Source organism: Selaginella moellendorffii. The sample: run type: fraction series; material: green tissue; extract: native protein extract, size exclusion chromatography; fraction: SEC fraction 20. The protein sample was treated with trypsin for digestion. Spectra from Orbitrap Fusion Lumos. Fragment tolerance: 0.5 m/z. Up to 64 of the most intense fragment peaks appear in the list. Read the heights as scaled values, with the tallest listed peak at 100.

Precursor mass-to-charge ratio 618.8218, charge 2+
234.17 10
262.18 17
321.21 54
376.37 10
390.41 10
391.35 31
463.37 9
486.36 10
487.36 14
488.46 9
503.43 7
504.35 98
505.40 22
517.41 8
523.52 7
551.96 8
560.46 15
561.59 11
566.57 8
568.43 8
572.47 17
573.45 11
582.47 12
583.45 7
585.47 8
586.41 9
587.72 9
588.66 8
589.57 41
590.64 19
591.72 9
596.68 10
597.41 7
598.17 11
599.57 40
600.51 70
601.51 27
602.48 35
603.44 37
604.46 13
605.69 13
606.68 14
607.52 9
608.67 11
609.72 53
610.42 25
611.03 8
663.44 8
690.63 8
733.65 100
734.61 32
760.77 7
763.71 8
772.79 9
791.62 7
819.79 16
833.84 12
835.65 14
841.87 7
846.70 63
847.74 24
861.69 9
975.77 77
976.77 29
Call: NFELLPFGSGR, 80%; NFELIPFGSGR, 15%
Measured neutral mass: 1235.629 Da
Identified fragments (top candidate):
234.17 10 a2
262.18 17 b2
321.21 54 n/a
376.37 10 y4
390.41 10 n/a
391.35 31 b3
463.37 9 n/a
486.36 10 b4-H2O
487.36 14 b4-NH3
488.46 9 n/a
503.43 7 n/a
504.35 98 b4
505.40 22 b4+i
517.41 8 n/a
523.52 7 y5
551.96 8 n/a
560.46 15 n/a
561.59 11 n/a
566.57 8 n/a
568.43 8 n/a
572.47 17 n/a
573.45 11 n/a
582.47 12 n/a
583.45 7 n/a
585.47 8 n/a
586.41 9 n/a
587.72 9 n/a
588.66 8 n/a
589.57 41 n/a
590.64 19 n/a
591.72 9 n/a
596.68 10 n/a
597.41 7 n/a
598.17 11 n/a
599.57 40 b5-H2O
600.51 70 n/a
601.51 27 n/a
602.48 35 n/a
603.44 37 n/a
604.46 13 n/a
605.69 13 n/a
606.68 14 n/a
607.52 9 n/a
608.67 11 n/a
609.72 53 precursor-H2O²⁺
610.42 25 n/a
611.03 8 n/a
663.44 8 n/a
690.63 8 n/a
733.65 100 y7
734.61 32 y7+i
760.77 7 n/a
763.71 8 n/a
772.79 9 n/a
791.62 7 n/a
819.79 16 n/a
833.84 12 n/a
835.65 14 n/a
841.87 7 n/a
846.70 63 y8
847.74 24 y8+i
861.69 9 b7
975.77 77 y9
976.77 29 y9+i